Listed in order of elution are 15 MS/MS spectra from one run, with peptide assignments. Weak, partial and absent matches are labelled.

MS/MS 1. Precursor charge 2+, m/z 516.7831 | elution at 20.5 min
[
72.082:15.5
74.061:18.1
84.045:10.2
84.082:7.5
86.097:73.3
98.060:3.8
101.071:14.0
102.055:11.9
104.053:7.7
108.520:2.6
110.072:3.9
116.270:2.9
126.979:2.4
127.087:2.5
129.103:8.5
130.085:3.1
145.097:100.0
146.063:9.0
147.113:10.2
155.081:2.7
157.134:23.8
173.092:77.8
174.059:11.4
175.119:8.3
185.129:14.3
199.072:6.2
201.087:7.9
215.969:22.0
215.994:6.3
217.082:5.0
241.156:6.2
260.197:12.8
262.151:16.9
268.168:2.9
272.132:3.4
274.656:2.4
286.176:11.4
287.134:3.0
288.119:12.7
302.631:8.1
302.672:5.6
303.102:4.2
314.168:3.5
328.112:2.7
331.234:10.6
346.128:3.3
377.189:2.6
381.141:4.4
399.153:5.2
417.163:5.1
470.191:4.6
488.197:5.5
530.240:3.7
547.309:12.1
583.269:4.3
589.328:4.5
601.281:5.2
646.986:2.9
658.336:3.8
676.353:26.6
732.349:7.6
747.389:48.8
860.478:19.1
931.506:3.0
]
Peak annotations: 147.113: y1 +K, 260.197: y2 +L, 331.234: y3 +A, 547.309: y5 +SE, 676.353: y6 +E, 747.389: y7 +A, 860.478: y8 +L, 931.506: y9 +A, 173.092: b2 +TA, 286.176: b3 +L, 129.103: y1-H2O, 130.085: y1-NH3, 658.336: y6-H2O, 155.081: b2-H2O, 268.168: b3-H2O, 74.061: a1, 145.097: a2, 157.134: int. AL-CO, 185.129: int. AL, 199.072: int. ES-H2O, 201.087: int. AE, 217.082: int. ES, 288.119: int. AES, 328.112: int. ESE-H2O, 346.128: int. ESE, 417.163: int. AESE, 84.045: imm. E-H2O, 84.082: imm. K-NH3, 86.097: imm. L/I, 102.055: imm. E
Possible peptides:
* TALAESEALK (99%)
Bonds covered: 8 of 9

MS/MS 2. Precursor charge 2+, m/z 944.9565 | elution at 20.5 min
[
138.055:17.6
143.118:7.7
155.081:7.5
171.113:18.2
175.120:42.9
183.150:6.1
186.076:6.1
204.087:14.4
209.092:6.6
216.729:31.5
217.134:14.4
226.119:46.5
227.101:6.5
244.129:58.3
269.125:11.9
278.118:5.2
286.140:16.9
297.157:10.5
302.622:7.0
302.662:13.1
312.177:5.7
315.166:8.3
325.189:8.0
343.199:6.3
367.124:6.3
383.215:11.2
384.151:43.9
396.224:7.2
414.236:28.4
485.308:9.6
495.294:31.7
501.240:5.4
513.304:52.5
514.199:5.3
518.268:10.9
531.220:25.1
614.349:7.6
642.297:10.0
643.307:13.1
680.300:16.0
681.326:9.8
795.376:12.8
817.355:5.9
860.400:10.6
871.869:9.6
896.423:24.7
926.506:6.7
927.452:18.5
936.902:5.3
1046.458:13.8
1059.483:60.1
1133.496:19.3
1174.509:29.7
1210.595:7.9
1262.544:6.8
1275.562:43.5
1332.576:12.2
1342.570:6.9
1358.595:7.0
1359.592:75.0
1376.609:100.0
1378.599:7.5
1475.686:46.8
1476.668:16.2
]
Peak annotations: 175.120: y1 +R, 518.268: y4 +NTQ, 681.326: y5 +Y, 795.376: y6 +N, 896.423: y7 +T, 1059.483: y8 +Y, 1174.509: y9 +D, 1275.562: y10 +T, 1376.609: y11 +T, 1475.686: y12 +V, 171.113: b2 +VA, 286.140: b3 +D, 414.236: b4 +K, 513.304: b5 +V, 614.349: b6 +T, 501.240: y4-NH3, 1358.595: y11-H2O, 1359.592: y11-NH3, 680.300: y11-NH3²⁺, 396.224: b4-H2O, 495.294: b5-H2O, 143.118: a2, 485.308: a5, 244.129: int. DK, 315.166: int. ADK, 343.199: int. DKV
Possible peptides:
* VADKVTTDYTNYNTQR (99%)
Bonds covered: 12 of 15
Likely interfering peptide: FPGNDPESGEYNAEAHR, 2+, precursor 945.41. Ions: 312.177: y2, 383.215: y3, 531.220: b5, 860.400: y7, 1133.496: y10, 1262.544: y11

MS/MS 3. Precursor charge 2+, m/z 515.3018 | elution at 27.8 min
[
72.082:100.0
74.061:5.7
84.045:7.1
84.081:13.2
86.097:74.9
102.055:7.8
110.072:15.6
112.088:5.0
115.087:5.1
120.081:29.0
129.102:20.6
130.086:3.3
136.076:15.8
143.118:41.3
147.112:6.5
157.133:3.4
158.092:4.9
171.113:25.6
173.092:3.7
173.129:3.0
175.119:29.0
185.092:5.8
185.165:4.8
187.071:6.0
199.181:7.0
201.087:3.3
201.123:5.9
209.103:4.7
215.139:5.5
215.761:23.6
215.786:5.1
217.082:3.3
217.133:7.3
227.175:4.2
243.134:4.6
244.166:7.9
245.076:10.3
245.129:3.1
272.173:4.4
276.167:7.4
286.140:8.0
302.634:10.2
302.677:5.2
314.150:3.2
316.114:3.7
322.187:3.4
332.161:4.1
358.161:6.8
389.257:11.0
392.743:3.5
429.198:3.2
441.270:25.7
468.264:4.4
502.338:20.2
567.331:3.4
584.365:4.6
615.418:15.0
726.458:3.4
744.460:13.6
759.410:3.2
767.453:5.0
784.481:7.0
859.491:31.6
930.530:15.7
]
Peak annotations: 175.119: y1 +R, 276.167: y2 +T, 389.257: y3 +I, 502.338: y4 +L, 615.418: y5 +L, 744.460: y6 +E, 859.491: y7 +D, 930.530: y8 +A, 171.113: b2 +VA, 286.140: b3 +D, 158.092: y1-NH3, 726.458: y6-H2O, 143.118: a2, 187.071: int. AD, 199.181: int. LL-CO, 215.139: int. IT, 217.082: int. DE-CO, 227.175: int. LL, 243.134: int. EL, 245.076: int. DE, 316.114: int. ADE, 358.161: int. DEL, 429.198: int. ADEL, 72.082: imm. V, 74.061: imm. T, 84.045: imm. E-H2O, 86.097: imm. L/I, 102.055: imm. E, 112.088: imm. R-NH3
Possible peptides:
* VADELLITR (99%)
Bonds covered: 8 of 8

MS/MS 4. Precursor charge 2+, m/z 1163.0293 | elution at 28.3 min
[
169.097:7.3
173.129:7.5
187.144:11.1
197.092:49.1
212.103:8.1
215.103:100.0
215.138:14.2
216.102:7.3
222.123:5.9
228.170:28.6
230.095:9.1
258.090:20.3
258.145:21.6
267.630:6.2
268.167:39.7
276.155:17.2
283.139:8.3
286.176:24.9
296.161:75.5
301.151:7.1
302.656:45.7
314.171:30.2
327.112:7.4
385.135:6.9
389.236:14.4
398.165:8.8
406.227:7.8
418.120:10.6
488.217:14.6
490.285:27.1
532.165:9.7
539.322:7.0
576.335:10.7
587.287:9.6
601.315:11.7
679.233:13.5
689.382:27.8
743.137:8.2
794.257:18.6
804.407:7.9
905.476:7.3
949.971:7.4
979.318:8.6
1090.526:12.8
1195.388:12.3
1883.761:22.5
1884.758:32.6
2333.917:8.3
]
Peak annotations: 276.155: y2 +EK, 389.236: y3 +L, 490.285: y4 +T, 689.382: y6 +AQ, 804.407: y7 +D, 1090.526: y10 +ANT, 1883.761: y16, 215.103: b2 +[Acetyl]-AT, 314.171: b3 +V, 539.322: b5 +KP, 258.145: y2-H2O, 601.315: y5-NH3, 197.092: b2-H2O, 296.161: b3-H2O, 286.176: a3, 187.144: int. TL-CO, 215.138: int. TL, 228.170: int. VK, 230.095: int. PC[Carbamidomethyl]-CO, 258.090: int. PC[Carbamidomethyl], 283.139: int. AQT-H2O, 301.151: int. AQT, 418.120: int. PC[Carbamidomethyl]C[Carbamidomethyl], 532.165: int. PC[Carbamidomethyl]C[Carbamidomethyl]N, 679.233: int. PC[Carbamidomethyl]C[Carbamidomethyl]NF, 794.257: int. PC[Carbamidomethyl]C[Carbamidomethyl]NFD, 1884.758: y16 13C
Possible peptides:
* [Acetyl]-ATVKPC[Carbamidomethyl]C[Carbamidomethyl]NFDANTDAQTLEK (99%)
Bonds covered: 10 of 19

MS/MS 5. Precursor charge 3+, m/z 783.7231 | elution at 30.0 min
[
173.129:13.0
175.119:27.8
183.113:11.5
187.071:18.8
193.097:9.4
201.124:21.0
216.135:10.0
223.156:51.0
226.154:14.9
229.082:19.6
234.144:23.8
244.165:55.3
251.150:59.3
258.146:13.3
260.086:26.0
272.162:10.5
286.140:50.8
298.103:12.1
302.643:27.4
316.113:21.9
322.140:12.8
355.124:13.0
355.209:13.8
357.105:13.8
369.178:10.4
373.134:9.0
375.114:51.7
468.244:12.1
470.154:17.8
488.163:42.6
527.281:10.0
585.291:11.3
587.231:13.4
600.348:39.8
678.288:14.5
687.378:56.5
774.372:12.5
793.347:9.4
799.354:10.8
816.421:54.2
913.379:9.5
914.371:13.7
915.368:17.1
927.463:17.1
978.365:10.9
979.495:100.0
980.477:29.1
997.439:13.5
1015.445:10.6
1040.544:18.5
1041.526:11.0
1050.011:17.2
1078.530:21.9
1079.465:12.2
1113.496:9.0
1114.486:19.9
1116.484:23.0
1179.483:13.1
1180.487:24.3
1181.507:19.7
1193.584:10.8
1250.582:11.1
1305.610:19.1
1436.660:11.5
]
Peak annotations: 355.209: y3 +HAK, 585.291: y5 +TE, 927.463: y8 +NID, 1040.544: y9 +L, 1050.011: y18²⁺, 251.150: b2 +HL, 793.347: b6, 997.439: b8 +FG, 1181.507: b10 +PS, 201.124: y2-NH3, 816.421: b14-H2O²⁺, 223.156: a2
Possible peptides:
* HLYDYTFGPSKLNIDTEHAK (90%)
Bonds covered: 8 of 19

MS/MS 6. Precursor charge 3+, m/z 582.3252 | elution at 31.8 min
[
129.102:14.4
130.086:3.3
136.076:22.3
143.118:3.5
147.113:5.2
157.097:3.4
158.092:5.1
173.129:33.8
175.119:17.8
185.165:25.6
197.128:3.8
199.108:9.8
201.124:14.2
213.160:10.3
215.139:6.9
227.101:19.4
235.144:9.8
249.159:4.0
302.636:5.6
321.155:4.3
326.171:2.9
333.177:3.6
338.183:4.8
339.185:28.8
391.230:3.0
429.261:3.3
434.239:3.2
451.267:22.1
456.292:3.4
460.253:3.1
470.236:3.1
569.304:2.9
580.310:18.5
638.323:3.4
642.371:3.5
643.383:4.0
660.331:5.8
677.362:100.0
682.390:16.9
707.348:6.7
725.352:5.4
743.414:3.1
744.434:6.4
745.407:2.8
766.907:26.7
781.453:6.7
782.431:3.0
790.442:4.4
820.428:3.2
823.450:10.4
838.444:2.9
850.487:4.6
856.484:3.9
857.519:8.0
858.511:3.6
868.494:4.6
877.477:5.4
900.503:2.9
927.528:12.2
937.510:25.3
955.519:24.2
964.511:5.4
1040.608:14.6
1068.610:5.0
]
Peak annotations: 175.119: y1 +R, 338.183: y2 +Y, 451.267: y3 +L, 580.310: y4 +E, 677.362: y5 +P, 339.185: y5²⁺, 790.442: y6 +L, 877.477: y7 +S, 964.511: y8 +S, 766.907: y13²⁺, 823.450: y14²⁺ +L, 213.160: b2 +VL, 456.292: b4 +SR, 682.390: b6 +PE, 781.453: b7 +V, 391.230: b7²⁺, 868.494: b8 +S, 955.519: b9 +S, 1068.610: b10 +L, 158.092: y1-NH3, 321.155: y2-NH3, 434.239: y3-NH3, 660.331: y5-NH3, 850.487: b8-H2O, 937.510: b9-H2O, 185.165: a2, 927.528: a9, 1040.608: a10, 173.129: int. LS-CO, 199.108: int. PE-CO, 201.124: int. LS, 227.101: int. PE, 326.171: int. PEV, 470.236: int. SRPE, 136.076: imm. Y
Possible peptides:
* VLSRPEVSSLPELYR (99%)
Bonds covered: 12 of 14

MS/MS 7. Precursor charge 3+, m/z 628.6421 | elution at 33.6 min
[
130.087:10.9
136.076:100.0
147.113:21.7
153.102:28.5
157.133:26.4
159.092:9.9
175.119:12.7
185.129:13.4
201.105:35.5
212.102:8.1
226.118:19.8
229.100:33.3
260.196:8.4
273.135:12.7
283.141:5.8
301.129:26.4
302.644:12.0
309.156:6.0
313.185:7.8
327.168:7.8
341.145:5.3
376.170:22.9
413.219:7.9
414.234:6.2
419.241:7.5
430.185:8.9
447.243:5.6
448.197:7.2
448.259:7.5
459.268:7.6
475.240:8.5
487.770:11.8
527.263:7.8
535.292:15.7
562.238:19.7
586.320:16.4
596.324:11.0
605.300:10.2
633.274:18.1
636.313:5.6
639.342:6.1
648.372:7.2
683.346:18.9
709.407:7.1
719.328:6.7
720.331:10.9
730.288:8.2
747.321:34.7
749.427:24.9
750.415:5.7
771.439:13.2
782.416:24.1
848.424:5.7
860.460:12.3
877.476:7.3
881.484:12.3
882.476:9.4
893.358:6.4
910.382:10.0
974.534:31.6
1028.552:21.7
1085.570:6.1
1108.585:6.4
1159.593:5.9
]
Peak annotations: 147.113: y1 +K, 260.196: y2 +I, 448.259: y4 +GM, 535.292: y5 +S, 648.372: y6 +L, 749.427: y7 +T, 877.476: y8 +Q, 974.534: y9 +P, 487.770: y9²⁺, 301.129: b2 +HY, 448.197: b3 +F, 562.238: b4 +N, 633.274: b5 +A, 747.321: b6 +N, 910.382: b7 +Y, 130.087: y1-NH3, 860.460: y8-NH3, 430.185: b3-H2O, 730.288: b6-NH3, 893.358: b7-NH3, 273.135: a2, 719.328: a6, 226.118: int. PQ, 309.156: int. PQT-H2O, 327.168: int. PQT, 136.076: imm. Y
Possible peptides:
* HYFNANYPQTLSGMIK (99%)
Bonds covered: 13 of 15

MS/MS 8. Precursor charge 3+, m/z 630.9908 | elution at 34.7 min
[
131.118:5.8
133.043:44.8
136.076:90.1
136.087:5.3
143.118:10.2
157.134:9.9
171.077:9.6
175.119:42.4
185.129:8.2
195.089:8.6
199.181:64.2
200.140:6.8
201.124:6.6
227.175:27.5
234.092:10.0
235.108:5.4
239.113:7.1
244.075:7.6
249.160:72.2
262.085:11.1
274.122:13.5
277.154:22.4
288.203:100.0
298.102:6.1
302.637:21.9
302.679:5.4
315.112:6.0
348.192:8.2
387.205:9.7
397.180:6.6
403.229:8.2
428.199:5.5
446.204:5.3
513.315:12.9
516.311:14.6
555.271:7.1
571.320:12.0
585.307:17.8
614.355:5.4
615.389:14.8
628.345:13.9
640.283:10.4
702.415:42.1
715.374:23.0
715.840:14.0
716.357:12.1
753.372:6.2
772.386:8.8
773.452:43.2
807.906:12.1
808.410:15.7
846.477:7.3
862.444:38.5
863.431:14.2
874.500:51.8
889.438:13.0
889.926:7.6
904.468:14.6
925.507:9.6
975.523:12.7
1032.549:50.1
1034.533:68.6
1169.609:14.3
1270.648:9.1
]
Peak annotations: 175.119: y1 +R, 403.229: y3 +ID, 571.320: y5 +PA, 628.345: y6 +G, 715.374: y7 +S, 862.444: y8 +F, 975.523: y9 +I, 1032.549: y10 +G, 1169.609: y11 +H, 585.307: y11²⁺, 1270.648: y12 +T, 715.840: y13²⁺ +C[Carbamidomethyl], 772.386: y14²⁺ +I, 807.906: y15²⁺ +A, 889.438: y16²⁺ +Y, 277.154: b2 +IY, 348.192: b3 +A, 249.160: a2, 446.204: int. AIC[Carbamidomethyl]T, 133.043: imm. C(cam), 136.076: imm. Y, 808.410: y15²⁺ 13C
Possible peptides:
* IYAIC[Carbamidomethyl]THGIFSGPAIDR (98%)
Bonds covered: 14 of 16
Likely interfering peptide: ILC[Carbamidomethyl]TASVLDIR, 2+, precursor 630.85. Ions: 227.175: b2, 288.203: y2, 387.205: b3, 516.311: y4, 702.415: y6, 773.452: y7, 874.500: y8, 1034.533: y9

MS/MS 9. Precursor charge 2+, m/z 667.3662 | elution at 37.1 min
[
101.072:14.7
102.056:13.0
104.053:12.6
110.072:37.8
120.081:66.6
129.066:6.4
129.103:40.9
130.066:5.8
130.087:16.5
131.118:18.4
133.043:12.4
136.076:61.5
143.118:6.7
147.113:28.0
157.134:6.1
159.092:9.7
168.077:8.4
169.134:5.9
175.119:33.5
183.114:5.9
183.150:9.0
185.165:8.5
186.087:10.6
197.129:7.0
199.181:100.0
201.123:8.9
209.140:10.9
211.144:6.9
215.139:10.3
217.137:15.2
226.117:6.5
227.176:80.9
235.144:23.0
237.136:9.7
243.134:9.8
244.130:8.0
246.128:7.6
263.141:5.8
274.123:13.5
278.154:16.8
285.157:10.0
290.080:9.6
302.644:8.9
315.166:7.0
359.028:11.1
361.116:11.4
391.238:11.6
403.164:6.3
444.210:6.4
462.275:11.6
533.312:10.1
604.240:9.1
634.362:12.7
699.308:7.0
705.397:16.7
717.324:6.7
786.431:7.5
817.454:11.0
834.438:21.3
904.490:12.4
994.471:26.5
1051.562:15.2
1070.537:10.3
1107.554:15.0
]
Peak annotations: 147.113: y1 +K, 278.154: y2 +M, 391.238: y3 +I, 462.275: y4 +A, 533.312: y5 +A, 634.362: y6 +T, 705.397: y7 +A, 834.438: y8 +E, 994.471: y9 +C[Carbamidomethyl], 1107.554: y10 +L, 227.176: b2 +IL, 129.103: y1-H2O, 130.087: y1-NH3, 199.181: a2, 226.117: int. ATA-H2O, 244.130: int. ATA, 315.166: int. ATAA, 361.116: int. C[Carbamidomethyl]EA, 403.164: int. LC[Carbamidomethyl]E, 102.056: imm. E, 104.053: imm. M, 133.043: imm. C(cam)
Possible peptides:
* ILLC[Carbamidomethyl]EATAAIMK (99%)
Bonds covered: 10 of 11

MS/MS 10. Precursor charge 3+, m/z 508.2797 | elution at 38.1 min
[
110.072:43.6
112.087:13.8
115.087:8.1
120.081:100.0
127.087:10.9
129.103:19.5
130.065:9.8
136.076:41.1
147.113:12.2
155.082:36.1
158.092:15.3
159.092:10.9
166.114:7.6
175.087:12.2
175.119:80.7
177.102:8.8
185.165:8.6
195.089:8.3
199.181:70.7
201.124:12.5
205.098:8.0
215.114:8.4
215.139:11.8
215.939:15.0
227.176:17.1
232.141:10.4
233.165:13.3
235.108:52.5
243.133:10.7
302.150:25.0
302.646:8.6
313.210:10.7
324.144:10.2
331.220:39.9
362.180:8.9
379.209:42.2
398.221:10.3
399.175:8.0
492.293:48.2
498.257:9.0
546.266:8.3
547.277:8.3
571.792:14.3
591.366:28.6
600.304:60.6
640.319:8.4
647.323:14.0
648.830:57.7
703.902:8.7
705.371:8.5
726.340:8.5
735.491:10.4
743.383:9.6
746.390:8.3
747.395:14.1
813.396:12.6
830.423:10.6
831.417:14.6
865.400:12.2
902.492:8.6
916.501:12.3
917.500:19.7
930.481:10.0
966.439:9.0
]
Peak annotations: 175.119: y1 +R, 331.220: y2 +R, 166.114: y2²⁺, 498.257: y7²⁺, 571.792: y8²⁺ +F, 600.304: y9²⁺ +G, 648.830: y10²⁺ +P, 705.371: y11²⁺ +L, 227.176: b2 +IL, 158.092: y1-NH3, 313.210: y2-H2O, 215.114: y3-NH3²⁺, 865.400: y6-NH3, 640.319: y10-NH3²⁺, 199.181: a2, 127.087: int. PG-CO, 155.082: int. PG, 177.102: int. GF-CO, 205.098: int. GF, 302.150: int. PGF, 112.087: imm. R-NH3, 120.081: imm. F, 136.076: imm. Y
Possible peptides:
* ILPGFLC[Carbamidomethyl]LYDRR (99%)
Bonds covered: 7 of 11

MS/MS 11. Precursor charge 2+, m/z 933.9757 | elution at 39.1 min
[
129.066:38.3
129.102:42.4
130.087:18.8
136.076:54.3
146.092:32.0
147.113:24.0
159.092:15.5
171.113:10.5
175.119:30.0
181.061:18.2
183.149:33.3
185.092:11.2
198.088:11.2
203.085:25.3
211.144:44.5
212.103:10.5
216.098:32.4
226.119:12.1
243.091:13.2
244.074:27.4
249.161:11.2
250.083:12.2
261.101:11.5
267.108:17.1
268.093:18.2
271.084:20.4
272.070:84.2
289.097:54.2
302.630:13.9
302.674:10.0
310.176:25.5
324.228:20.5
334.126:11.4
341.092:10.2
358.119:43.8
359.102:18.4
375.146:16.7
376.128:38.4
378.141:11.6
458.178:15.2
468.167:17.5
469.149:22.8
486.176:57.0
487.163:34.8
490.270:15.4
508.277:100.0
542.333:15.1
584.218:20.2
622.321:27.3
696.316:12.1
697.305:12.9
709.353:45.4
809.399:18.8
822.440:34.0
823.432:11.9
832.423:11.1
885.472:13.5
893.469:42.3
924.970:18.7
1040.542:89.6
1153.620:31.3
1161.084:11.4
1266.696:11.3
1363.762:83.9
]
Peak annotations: 147.113: y1 +K, 310.176: y2 +Y, 508.277: y4 +PT, 622.321: y5 +N, 709.353: y6 +S, 822.440: y7 +L, 893.469: y8 +A, 1040.542: y9 +F, 1153.620: y10 +I, 1266.696: y11 +L, 1363.762: y12 +P, 289.097: b2 +QC[Carbamidomethyl], 376.128: b3 +S, 129.102: y1-H2O, 130.087: y1-NH3, 490.270: y4-H2O, 271.084: b2-H2O, 272.070: b2-NH3, 358.119: b3-H2O, 359.102: b3-NH3, 486.176: b4-H2O, 487.163: b4-NH3, 584.218: b5-NH3, 696.316: b6-H2O, 697.305: b6-NH3, 809.399: b7-H2O, 261.101: a2, 924.970: prec-H2O²⁺, 183.149: int. PL-CO, 198.088: int. SQ-H2O, 211.144: int. PL, 212.103: int. NP, 216.098: int. SQ, 226.119: int. QP, 324.228: int. PLI, 542.333: int. PLIFA, 136.076: imm. Y
Possible peptides:
* QC[Carbamidomethyl]SQPLIFALSNPTYK (99%)
Bonds covered: 13 of 15

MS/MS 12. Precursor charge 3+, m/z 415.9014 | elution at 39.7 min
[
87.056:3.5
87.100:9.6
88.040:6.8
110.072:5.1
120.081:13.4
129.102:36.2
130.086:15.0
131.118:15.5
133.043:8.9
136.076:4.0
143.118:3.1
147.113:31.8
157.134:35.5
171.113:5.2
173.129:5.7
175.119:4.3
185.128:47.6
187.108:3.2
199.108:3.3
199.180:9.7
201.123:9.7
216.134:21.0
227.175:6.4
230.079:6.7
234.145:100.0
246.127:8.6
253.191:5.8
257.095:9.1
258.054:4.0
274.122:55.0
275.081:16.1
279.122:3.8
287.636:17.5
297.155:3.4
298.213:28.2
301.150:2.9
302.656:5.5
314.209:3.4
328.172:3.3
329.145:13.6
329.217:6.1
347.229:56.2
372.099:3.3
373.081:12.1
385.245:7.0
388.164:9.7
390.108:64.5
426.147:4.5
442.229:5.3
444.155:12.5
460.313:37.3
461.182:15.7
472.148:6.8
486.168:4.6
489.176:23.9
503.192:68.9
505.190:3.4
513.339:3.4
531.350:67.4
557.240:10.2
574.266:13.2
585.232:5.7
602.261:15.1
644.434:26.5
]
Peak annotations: 147.113: y1 +K, 234.145: y2 +S, 347.229: y3 +L, 460.313: y4 +L, 531.350: y5 +A, 644.434: y6 +L, 274.122: b2 +IC[Carbamidomethyl], 388.164: b3 +N, 503.192: b4 +D, 602.261: b5 +V, 129.102: y1-H2O, 130.086: y1-NH3, 216.134: y2-H2O, 329.217: y3-H2O, 513.339: y5-H2O, 314.209: y6-NH3²⁺, 486.168: b4-NH3, 585.232: b5-NH3, 246.127: a2, 574.266: a5, 157.134: int. LA-CO, 173.129: int. LS-CO, 185.128: int. LA, 199.180: int. LL-CO, 201.123: int. LS, 227.175: int. LL, 230.079: int. ND, 275.081: int. C[Carbamidomethyl]N, 298.213: int. LAL, 329.145: int. NDV, 385.245: int. ALLS, 390.108: int. C[Carbamidomethyl]ND, 442.229: int. NDVL, 489.176: int. C[Carbamidomethyl]NDV, 87.056: imm. N, 88.040: imm. D, 133.043: imm. C(cam)
Possible peptides:
* IC[Carbamidomethyl]NDVLALLSK (99%)
Bonds covered: 9 of 10

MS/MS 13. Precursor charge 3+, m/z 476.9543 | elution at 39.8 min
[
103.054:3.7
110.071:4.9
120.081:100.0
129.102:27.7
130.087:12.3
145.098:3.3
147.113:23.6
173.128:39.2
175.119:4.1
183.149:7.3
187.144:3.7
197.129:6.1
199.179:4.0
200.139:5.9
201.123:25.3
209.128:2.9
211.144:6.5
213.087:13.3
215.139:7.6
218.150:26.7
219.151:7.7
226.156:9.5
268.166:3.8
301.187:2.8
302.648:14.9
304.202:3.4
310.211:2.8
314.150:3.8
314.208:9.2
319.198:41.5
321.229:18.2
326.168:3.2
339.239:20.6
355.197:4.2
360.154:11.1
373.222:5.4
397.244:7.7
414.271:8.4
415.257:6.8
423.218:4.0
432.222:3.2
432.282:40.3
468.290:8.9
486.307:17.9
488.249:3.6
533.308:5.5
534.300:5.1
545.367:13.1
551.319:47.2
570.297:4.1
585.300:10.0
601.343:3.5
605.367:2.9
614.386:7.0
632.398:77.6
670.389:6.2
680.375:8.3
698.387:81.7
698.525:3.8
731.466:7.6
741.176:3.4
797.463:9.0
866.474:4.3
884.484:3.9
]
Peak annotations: 147.113: y1 +K, 218.150: y2 +A, 319.198: y3 +T, 432.282: y4 +L, 545.367: y5 +I, 632.398: y6 +S, 731.466: y7 +V, 226.156: b2 +KP, 339.239: b3 +L, 551.319: b5 +PD, 698.387: b6 +F, 797.463: b7 +V, 884.484: b8 +S, 129.102: y1-H2O, 130.087: y1-NH3, 200.139: y2-H2O, 201.123: y2-NH3, 301.187: y3-H2O, 414.271: y4-H2O, 415.257: y4-NH3, 614.386: y6-H2O, 209.128: b2-NH3, 321.229: b3-H2O, 533.308: b5-H2O, 680.375: b6-H2O, 866.474: b8-H2O, 670.389: a6, 183.149: int. PL-CO, 187.144: int. LT-CO, 197.129: int. LT-H2O, 211.144: int. PL, 213.087: int. PD, 215.139: int. LT, 314.208: int. SIL, 360.154: int. PDF, 120.081: imm. F
Possible peptides:
* KPLPDFVSILTAK (99%)
Bonds covered: 10 of 12

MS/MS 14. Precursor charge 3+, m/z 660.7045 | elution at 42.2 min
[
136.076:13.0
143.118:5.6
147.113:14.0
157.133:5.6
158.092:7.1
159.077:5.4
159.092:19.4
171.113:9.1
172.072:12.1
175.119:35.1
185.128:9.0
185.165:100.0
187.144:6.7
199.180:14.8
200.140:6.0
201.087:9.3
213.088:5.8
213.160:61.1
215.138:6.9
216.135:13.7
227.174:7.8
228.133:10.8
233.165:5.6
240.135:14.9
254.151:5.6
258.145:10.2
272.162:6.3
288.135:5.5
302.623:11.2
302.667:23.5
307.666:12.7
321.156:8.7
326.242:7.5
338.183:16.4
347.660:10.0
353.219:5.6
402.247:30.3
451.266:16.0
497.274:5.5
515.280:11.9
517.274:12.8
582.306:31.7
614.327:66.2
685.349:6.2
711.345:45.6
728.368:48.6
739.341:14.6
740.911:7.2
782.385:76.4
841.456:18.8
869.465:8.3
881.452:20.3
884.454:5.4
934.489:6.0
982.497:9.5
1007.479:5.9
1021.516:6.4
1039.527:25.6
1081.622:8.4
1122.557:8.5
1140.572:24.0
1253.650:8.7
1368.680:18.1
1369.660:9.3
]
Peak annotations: 175.119: y1 +R, 338.183: y2 +Y, 451.266: y3 +L, 582.306: y4 +M, 711.345: y5 +E, 782.385: y6 +A, 881.452: y7 +V, 982.497: y8 +T, 1039.527: y9 +G, 1140.572: y10 +T, 1253.650: y11 +L, 1368.680: y12 +D, 213.160: b2 +IV, 326.242: b3 +L, 158.092: y1-NH3, 321.156: y2-NH3, 347.660: y5-NH3²⁺, 1021.516: y9-H2O, 1122.557: y10-H2O, 1081.622: b11-H2O, 185.165: a2, 143.118: int. VA-CO, 157.133: int. LA-CO, 159.077: int. AS, 171.113: int. VA, 185.128: int. LA, 187.144: int. LT-CO, 201.087: int. AE, 215.138: int. LT, 216.135: int. SK, 240.135: int. GTV-H2O, 254.151: int. LAS-H2O, 258.145: int. GTV, 272.162: int. LAS, 136.076: imm. Y
Possible peptides:
* IVLASKDLTGTVAEMLYR (90%)
Bonds covered: 14 of 17

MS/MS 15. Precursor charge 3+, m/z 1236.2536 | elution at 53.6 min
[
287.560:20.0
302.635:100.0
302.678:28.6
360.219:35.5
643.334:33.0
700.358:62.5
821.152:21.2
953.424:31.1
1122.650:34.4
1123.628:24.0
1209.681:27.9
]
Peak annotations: 643.334: y6, 700.358: y7 +G, 1122.650: y11, 1209.681: y12 +S, 953.424: b9
Possible peptides:
* GHADIVEC[Carbamidomethyl]AFVEC[Carbamidomethyl]DVAETEFFASPVLLGPNGVEK (60%)

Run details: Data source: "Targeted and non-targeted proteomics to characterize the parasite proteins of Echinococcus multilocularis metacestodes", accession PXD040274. Source species: Echinococcus multilocularis. Experimental condition: material: metacestode vesicle tissue; method: nanoLC C18, Q Exactive, data-dependent label-free. The enzyme used for digestion was trypsin. Ion dissociation was performed by HCD.